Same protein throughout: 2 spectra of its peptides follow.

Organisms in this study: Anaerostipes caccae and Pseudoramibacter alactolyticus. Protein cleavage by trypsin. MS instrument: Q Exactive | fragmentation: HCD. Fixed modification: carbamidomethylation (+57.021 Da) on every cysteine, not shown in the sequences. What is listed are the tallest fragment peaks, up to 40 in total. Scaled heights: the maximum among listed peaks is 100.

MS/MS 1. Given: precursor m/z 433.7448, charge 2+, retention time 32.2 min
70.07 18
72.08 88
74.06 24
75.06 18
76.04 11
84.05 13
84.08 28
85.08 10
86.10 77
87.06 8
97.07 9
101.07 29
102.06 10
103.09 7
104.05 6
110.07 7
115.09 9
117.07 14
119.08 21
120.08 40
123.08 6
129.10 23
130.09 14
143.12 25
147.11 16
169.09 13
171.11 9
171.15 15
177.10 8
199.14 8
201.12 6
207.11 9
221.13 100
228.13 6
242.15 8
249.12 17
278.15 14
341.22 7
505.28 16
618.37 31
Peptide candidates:
1) TFLGAVMK (0.98)
Fragment assignments:
a2 221.13
immonium V 72.08
immonium L/I 86.10
immonium F 120.08
y6 618.37
immonium K-NH3 84.08
internal LG-CO 143.12
a1 74.06
y1-H2O 129.10
b2 249.12
y1 147.11
y5 505.28
y2 278.15
y1-NH3 130.09
internal LG 171.11
internal LGA 242.15
internal LGAV 341.22
immonium M 104.05
internal GAV 228.13

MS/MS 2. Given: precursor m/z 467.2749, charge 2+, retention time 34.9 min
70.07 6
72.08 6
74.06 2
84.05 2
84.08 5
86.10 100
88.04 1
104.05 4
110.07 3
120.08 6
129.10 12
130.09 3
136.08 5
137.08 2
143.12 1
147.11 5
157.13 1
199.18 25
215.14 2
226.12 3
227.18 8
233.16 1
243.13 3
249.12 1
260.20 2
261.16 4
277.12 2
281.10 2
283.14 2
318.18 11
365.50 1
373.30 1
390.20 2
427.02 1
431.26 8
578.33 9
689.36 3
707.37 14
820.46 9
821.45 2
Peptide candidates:
1) ILEFLGNK (0.99)
Fragment assignments:
immonium L/I 86.10
a2 199.18
y6 707.37
y1-H2O 129.10
y3 318.18
y7 820.46
y5 578.33
b2 227.18
y4 431.26
immonium F 120.08
immonium K-NH3 84.08
y1 147.11
y2 261.16
internal LE 243.13
y6-H2O 689.36
y1-NH3 130.09
internal LEF 390.20
immonium E-H2O 84.05
internal EF 277.12
internal LE-CO 215.14
internal EF-CO 249.12

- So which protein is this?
  Pyruvate carboxylase (pyc, B0MJ44, Anaerostipes caccae).

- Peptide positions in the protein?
  TFLGAVMK (407-414), ILEFLGNK (472-479).

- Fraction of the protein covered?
  16 of 1153 amino acid residues (1%).